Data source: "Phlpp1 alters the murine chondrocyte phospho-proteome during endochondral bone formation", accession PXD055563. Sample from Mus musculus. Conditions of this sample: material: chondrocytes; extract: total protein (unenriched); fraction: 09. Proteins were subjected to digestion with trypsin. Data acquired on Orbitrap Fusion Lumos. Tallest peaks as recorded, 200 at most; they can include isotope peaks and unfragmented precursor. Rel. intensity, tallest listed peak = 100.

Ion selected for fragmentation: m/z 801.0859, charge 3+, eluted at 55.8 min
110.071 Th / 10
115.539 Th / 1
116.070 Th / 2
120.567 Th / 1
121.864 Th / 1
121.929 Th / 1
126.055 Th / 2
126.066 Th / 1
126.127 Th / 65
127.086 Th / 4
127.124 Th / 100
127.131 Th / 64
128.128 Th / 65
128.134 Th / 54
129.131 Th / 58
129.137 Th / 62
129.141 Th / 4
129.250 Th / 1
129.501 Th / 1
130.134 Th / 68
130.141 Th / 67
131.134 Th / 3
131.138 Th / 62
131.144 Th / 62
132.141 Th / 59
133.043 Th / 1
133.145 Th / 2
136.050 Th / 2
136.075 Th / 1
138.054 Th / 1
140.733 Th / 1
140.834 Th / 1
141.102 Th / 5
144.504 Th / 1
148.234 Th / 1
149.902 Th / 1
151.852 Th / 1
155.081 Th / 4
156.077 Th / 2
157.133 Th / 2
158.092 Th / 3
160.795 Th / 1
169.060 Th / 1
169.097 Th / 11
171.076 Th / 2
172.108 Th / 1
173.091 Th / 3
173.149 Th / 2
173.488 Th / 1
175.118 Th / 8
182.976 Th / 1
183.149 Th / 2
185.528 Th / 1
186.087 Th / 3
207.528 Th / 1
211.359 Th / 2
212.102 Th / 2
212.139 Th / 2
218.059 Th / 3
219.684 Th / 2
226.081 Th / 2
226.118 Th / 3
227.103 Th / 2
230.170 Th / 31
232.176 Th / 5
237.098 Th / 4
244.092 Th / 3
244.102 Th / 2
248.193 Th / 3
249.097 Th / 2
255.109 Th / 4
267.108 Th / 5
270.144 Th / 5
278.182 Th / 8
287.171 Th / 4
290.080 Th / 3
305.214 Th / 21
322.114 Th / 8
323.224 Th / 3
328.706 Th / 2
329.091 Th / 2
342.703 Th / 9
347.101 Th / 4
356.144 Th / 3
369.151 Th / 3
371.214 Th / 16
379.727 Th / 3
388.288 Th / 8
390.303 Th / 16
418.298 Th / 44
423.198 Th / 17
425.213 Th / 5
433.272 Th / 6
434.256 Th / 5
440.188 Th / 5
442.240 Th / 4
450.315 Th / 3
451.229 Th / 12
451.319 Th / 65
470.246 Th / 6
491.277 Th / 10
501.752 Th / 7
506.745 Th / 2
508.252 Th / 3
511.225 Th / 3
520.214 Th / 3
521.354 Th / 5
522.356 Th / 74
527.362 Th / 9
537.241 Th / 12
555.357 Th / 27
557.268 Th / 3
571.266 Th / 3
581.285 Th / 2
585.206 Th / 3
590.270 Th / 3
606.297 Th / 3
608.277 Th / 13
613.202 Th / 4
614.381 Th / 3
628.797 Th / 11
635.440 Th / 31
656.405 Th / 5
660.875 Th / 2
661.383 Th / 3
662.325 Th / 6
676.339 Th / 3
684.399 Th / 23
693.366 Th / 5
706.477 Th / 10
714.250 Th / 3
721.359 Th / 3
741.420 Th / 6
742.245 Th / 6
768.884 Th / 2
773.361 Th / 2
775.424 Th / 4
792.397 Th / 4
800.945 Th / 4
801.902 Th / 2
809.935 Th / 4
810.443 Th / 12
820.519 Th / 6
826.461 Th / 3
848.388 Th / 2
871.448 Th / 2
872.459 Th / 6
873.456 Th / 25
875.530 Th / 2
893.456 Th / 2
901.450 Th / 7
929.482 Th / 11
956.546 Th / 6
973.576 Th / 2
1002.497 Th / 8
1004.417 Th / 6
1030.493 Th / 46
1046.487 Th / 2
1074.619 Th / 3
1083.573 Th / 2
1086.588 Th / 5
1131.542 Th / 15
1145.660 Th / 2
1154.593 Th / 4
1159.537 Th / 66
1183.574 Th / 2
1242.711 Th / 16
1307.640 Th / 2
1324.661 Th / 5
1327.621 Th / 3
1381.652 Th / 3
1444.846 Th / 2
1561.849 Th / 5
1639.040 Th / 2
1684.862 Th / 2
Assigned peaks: 451.32: y1 +K[TMTpro]; 522.36: y2 +A; 635.44: y3 +L; 706.48: y4 +A; 820.52: y5 +N; 973.58: y6 +H[Oxidation]; 1074.62: y7 +T; 1145.66: y8 +A; 1242.71: y9 +P; 418.30: b1 +[TMTpro]-I; 555.36: b2 +H; 278.18: b2++; 684.40: b3 +E; 342.70: b3++; 741.42: b4 +G; 371.21: b4++; 901.45: b5 +C[Carbamidomethyl]; 451.23: b5++; 1030.49: b6 +E; 1159.54: b7 +E; 628.80: b8++ +P; 1327.62: b9 +A; 848.39: b12++ +TH[Oxidation]N; 956.55: y6-NH3; 506.75: b6-H2O++; 571.27: b7-H2O++; 390.30: a1; 527.36: a2; 656.41: a3; 873.46: a5; 1002.50: a6; 1131.54: a7; 141.10: int. PA-CO; 155.08: int. AT-H2O; 158.09: int. NA-CO; 169.10: int. PA; 173.09: int. AT; 186.09: int. NA; 218.06: int. GC[Carbamidomethyl]; 227.10: int. EP; 237.10: int. TH[Oxidation]-H2O; 249.10: int. HE-H2O; 255.11: int. TH[Oxidation]; 267.11: int. HE; 270.14: int. PAT; 290.08: int. C[Carbamidomethyl]E; 329.09: int. EGC[Carbamidomethyl]-H2O; 347.10: int. EGC[Carbamidomethyl]; 356.14: int. EEP; 369.15: int. TH[Oxidation]N; 423.20: int. PATH[Oxidation]; 440.19: int. ATH[Oxidation]N; 537.24: int. PATH[Oxidation]N; 608.28: int. PATH[Oxidation]NA; 110.07: immonium H; 133.04: immonium C(cam); 305.21: whole tag; 126.13: reporter; 127.12: reporter; 127.13: reporter; 128.13: reporter; 128.13: reporter; 129.13: reporter; 129.14: reporter; 129.14: reporter; 130.13: reporter; 130.14: reporter; 131.13: reporter; 131.14: reporter; 131.14: reporter; 132.14: reporter; 133.15: reporter
Suggested sequence: [TMTpro]-IHEGC[Carbamidomethyl]EEPATH[Oxidation]NALAK[TMTpro]
Confidence: 75%
Neutral mass: 2400.236 Da